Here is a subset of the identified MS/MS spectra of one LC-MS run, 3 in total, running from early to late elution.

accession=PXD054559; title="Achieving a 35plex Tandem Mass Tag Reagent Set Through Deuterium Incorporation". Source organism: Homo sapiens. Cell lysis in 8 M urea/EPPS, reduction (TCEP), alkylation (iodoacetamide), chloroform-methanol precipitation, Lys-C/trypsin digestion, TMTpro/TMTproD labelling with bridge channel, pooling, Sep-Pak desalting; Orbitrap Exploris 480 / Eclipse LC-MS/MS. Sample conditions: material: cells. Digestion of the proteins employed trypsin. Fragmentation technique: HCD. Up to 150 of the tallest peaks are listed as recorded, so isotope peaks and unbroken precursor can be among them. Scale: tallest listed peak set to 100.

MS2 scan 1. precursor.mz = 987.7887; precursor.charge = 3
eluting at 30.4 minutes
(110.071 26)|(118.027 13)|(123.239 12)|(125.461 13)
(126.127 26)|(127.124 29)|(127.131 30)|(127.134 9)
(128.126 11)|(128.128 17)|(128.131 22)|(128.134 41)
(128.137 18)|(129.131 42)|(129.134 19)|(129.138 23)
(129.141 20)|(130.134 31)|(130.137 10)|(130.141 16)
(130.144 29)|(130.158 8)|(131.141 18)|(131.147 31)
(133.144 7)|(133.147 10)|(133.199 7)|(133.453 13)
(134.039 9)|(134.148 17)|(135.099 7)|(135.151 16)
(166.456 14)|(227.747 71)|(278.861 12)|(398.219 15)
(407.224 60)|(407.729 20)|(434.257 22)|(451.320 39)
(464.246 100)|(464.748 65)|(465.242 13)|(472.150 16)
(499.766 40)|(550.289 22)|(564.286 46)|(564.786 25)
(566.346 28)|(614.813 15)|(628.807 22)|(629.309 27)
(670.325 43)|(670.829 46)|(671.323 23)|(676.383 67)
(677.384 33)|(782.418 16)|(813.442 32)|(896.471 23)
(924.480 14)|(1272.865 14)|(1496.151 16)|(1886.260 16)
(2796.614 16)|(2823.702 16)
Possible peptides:
1) [+304.2071]-ELEHNAEETYGENDENTDDK[+304.2071] at M+1, probability 95%
2) [+304.2071]-ELEHNAEETYGEN[+0.9840]DENTDDK[+304.2071], probability 5%
A deamidated peptide is hard to tell from a heavier isotope of the unmodified one.
Monoisotopic mass: 2959.3452 Da
Species: Homo sapiens
Peak annotations, taking the likeliest candidate: 110.07 = immonium H | 126.13 = reporter | 127.12 = reporter | 127.13 = reporter | 127.13 = reporter | 128.13 = reporter | 128.13 = reporter | 128.13 = reporter | 128.13 = reporter | 128.14 = reporter | 129.13 = reporter | 129.13 = reporter | 129.14 = reporter | 129.14 = reporter | 130.13 = reporter | 130.14 = reporter | 130.14 = reporter | 130.14 = reporter | 131.14 = reporter | 131.15 = reporter | 133.14 = reporter | 133.15 = reporter | 134.15 = reporter | 135.15 = reporter | 398.22 = b4-H2O^2+ | 407.22 = b4^2+ | 407.73 = b4^2+ isotope | 434.26 = b1 | 451.32 = y1 | 464.25 = b5^2+ | 464.75 = b5^2+ isotope | 499.77 = b6^2+ | 564.29 = b7^2+ | 564.79 = b7^2+ isotope | 566.35 = y2 | 628.81 = b8^2+ | 629.31 = b8^2+ isotope | 670.33 = b9-H2O^2+ | 670.83 = b9-H2O^2+ isotope | 676.38 = b3 | 677.38 = b3 isotope | 782.42 = y4 | 813.44 = b4 | 896.47 = y5

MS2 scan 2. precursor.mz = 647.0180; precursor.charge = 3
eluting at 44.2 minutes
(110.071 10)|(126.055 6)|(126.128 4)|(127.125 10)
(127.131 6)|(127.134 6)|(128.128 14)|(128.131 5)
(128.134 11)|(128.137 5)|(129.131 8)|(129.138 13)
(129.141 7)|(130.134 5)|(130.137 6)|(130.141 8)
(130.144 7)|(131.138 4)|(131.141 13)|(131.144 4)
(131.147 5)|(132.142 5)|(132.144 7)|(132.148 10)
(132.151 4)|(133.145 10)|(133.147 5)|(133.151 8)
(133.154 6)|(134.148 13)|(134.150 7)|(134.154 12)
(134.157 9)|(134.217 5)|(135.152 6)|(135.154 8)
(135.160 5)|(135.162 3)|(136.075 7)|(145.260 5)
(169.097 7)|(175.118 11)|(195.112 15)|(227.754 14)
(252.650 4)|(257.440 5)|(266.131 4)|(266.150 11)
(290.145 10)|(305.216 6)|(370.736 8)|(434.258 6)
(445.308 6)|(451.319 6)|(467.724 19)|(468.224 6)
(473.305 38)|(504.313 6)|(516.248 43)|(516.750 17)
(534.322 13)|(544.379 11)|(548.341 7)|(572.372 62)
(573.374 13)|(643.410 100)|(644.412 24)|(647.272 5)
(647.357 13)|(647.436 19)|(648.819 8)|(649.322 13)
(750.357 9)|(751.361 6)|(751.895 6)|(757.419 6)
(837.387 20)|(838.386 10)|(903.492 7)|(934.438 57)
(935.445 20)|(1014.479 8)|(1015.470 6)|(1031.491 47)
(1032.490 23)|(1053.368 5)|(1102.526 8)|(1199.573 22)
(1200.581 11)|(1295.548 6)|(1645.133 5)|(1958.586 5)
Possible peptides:
1) [+304.2071]-PAVAPPAPPSSSQLC[+57.0215]R, probability 99%
Monoisotopic mass: 1938.0318 Da
Species: Homo sapiens
Peak annotations: 126.13 = reporter | 127.13 = reporter | 127.13 = reporter | 127.13 = reporter | 128.13 = reporter | 128.13 = reporter | 128.13 = reporter | 128.14 = reporter | 129.13 = reporter | 129.14 = reporter | 129.14 = reporter | 130.13 = reporter | 130.14 = reporter | 130.14 = reporter | 130.14 = reporter | 131.14 = reporter | 131.14 = reporter | 131.14 = reporter | 131.15 = reporter | 132.14 = reporter | 132.14 = reporter | 132.15 = reporter | 132.15 = reporter | 133.15 = reporter | 133.15 = reporter | 133.15 = reporter | 133.15 = reporter | 134.15 = reporter | 134.15 = reporter | 134.15 = reporter | 134.16 = reporter | 135.15 = reporter | 135.15 = reporter | 135.16 = reporter | 135.16 = reporter | 169.10 = internal-AP | 175.12 = y1 | 195.11 = internal-PP | 266.15 = internal-APP | 305.22 = intact tag | 445.31 = a2 | 467.72 = y8^2+ | 468.22 = y8^2+ isotope | 473.31 = b2 | 516.25 = y9^2+ | 516.75 = y9^2+ isotope | 544.38 = a3 | 572.37 = b3 | 573.37 = b3 isotope | 643.41 = b4 | 644.41 = b4 isotope | 648.82 = y12^2+ | 750.36 = y6 | 751.36 = y6 isotope | 837.39 = y7 | 838.39 = y7 isotope | 934.44 = y8 | 935.45 = y8 isotope | 1031.49 = y9 | 1032.49 = y9 isotope | 1102.53 = y10 | 1199.57 = y11 | 1200.58 = y11 isotope

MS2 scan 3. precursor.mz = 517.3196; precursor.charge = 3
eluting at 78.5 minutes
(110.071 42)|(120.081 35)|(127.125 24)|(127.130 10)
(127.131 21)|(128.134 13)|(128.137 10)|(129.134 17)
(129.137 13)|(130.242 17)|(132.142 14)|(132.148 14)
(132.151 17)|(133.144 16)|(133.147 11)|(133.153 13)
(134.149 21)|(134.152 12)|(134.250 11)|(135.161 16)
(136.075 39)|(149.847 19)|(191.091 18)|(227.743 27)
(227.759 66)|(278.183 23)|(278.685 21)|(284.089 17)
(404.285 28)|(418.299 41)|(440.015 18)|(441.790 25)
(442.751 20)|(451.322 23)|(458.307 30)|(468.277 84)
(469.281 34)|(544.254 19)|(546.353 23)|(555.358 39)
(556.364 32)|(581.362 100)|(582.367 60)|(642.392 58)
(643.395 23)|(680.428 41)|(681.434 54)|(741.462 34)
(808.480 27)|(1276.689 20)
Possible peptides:
1) [+304.2071]-YIVQVSPLGIR at M+1, probability 99%
Monoisotopic mass: 1547.9360 Da
Species: Homo sapiens
Peak annotations: 127.13 = reporter | 127.13 = reporter | 127.13 = reporter | 128.13 = reporter | 128.14 = reporter | 129.13 = reporter | 129.14 = reporter | 132.14 = reporter | 132.15 = reporter | 132.15 = reporter | 133.14 = reporter | 133.15 = reporter | 133.15 = reporter | 134.15 = reporter | 134.15 = reporter | 135.16 = reporter | 136.08 = immonium Y | 278.18 = y5^2+ | 278.69 = y5^2+ isotope | 458.31 = y4 | 468.28 = b1 | 469.28 = b1 isotope | 555.36 = y5 | 556.36 = y5 isotope | 581.36 = b2 | 582.37 = b2 isotope | 642.39 = y6 | 643.40 = y6 isotope | 680.43 = b3 | 681.43 = b3 isotope | 741.46 = y7 | 808.48 = b4